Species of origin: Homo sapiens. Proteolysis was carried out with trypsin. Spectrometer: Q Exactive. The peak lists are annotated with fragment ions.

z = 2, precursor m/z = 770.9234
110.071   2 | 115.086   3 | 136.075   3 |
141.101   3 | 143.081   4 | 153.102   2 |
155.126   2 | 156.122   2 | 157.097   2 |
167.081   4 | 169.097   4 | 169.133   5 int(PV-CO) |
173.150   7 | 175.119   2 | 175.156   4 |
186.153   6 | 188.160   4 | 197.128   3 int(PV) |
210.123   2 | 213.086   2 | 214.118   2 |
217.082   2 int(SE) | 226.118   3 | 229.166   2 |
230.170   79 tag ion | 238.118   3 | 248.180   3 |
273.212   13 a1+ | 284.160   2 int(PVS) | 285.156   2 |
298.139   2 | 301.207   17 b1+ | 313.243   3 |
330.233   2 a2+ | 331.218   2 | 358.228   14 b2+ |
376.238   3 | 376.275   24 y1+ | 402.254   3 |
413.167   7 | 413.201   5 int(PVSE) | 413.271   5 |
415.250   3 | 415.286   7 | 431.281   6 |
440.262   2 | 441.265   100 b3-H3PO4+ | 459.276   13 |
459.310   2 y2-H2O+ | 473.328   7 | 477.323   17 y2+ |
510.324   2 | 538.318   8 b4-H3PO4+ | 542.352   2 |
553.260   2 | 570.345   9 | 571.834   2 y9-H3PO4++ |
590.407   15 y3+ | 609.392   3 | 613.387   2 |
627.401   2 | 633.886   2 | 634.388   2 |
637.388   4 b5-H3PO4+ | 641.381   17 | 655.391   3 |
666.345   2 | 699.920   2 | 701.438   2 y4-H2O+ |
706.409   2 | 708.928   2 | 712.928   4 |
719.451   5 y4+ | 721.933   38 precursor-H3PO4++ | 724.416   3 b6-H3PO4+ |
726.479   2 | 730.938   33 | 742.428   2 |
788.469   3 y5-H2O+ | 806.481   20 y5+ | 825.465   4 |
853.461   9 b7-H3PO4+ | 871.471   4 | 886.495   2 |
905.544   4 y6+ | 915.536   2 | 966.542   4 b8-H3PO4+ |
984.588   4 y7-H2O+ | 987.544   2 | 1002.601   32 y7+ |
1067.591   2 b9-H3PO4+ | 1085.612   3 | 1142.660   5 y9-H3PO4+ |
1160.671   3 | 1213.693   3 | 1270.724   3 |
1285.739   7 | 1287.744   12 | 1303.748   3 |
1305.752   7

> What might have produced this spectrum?
(+229.16)-AGT(+79.97)PVSELTK(+229.16) 99%

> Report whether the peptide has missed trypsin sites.
No, none.

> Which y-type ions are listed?
y1, y2, y3, y4, y5, y6 and y7.

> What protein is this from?
NEDD4-binding protein 1 (N4BP1, O75113), residues 240 to 249.

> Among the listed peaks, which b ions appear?
b1 and b2.